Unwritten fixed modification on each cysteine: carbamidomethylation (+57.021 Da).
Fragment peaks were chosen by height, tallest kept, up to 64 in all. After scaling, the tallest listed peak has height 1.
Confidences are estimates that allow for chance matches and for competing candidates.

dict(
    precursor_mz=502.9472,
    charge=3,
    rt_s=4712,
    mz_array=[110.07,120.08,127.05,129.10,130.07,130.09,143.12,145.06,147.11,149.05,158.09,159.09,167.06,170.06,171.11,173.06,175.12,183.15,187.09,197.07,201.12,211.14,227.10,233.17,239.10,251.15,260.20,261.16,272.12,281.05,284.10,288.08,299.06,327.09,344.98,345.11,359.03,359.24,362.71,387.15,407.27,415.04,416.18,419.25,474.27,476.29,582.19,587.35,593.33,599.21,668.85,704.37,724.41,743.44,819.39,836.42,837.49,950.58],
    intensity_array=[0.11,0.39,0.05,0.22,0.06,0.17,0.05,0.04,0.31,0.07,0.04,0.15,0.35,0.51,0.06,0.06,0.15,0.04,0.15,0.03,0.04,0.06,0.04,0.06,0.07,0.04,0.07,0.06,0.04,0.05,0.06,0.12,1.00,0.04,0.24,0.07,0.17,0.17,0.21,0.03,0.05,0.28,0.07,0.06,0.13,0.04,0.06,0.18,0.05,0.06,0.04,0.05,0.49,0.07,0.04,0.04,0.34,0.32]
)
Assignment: LGDDGVLLHIDLAR
How sure: confident, 99%
Error: -0.3 ppm
Explained intensity: 32%
Cleavages seen: 8 of 13
From protein: phosphoribosylformylglycinamidine synthase (LOC101268249, A0A3Q7FPU6)
Organism: Solanum lycopersicum
Stretches of unproven order: L1-G2, D3-V6, L12-A13
Peak identities: 110.07 (immonium H); 143.12 (a2); 158.09 (y1-NH3); 171.11 (b2); 175.12 (y1); 272.12 (int(DGV)); 288.08 (int(GDD)); 345.11 (int(GDDG)); 359.24 (y3); 362.71 (y6++); 387.15 (int(DDGV)); 419.25 (y7++); 474.27 (y4); 587.35 (y5); 724.41 (y6); 837.49 (y7); 950.58 (y8)

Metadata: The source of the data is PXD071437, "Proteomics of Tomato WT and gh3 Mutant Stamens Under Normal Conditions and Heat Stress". The sample was prepared from Solanum lycopersicum. Proteomes of tomato Micro-Tom wild type and gh3 mutant stamens are compared. Stamens from 10 mm buds were sampled under normal conditions and after 5 days of heat stress. The design tests genotype and heat effects. Experimental condition: strain: Micro-Tom; material: stamens from 10 mm floral buds. Digestion enzyme: trypsin. MS used: Q Exactive.